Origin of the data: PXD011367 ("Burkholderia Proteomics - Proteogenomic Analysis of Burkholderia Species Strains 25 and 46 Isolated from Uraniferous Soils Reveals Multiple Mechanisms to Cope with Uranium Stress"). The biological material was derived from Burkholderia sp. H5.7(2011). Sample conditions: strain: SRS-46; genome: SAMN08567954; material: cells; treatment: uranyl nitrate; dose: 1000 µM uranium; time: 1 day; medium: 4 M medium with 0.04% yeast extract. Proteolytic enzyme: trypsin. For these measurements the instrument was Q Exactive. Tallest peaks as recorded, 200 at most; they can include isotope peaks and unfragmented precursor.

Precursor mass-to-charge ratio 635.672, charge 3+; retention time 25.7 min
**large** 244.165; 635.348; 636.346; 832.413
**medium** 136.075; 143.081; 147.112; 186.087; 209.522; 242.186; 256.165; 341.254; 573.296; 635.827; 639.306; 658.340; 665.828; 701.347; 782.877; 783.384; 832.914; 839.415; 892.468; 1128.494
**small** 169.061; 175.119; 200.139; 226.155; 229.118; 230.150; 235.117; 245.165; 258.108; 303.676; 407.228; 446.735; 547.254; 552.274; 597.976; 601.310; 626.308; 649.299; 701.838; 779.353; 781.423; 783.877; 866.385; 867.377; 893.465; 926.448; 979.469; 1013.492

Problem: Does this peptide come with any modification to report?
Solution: No, none to report.

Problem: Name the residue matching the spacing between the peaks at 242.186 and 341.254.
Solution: Delta = 99.068; match: valine (V) (residue mass 99.068).

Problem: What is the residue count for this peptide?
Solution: It has 17 residues.

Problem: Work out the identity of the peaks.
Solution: 147.112 [y1]; 244.165 [y2]; 892.468 [y8]; 446.735 [y8 2+]; 601.310 [y11 2+]; 665.828 [y12 2+]; 701.347 [y13 2+]; 782.877 [y14 2+]; 832.413 [y15 2+]; 597.976 [y16 3+]; 242.186 [b2]; 341.254 [b3]; 226.155 [y2-H2O]; 235.117 [int HP]; 136.075 [Y immonium]; 783.384 [y14 2+ M+1]; 832.914 [y15 2+ M+1]; 893.465 [y8 M+1]

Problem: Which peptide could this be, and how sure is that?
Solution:
1. LKVYAEATHPHSAQQPK	0.99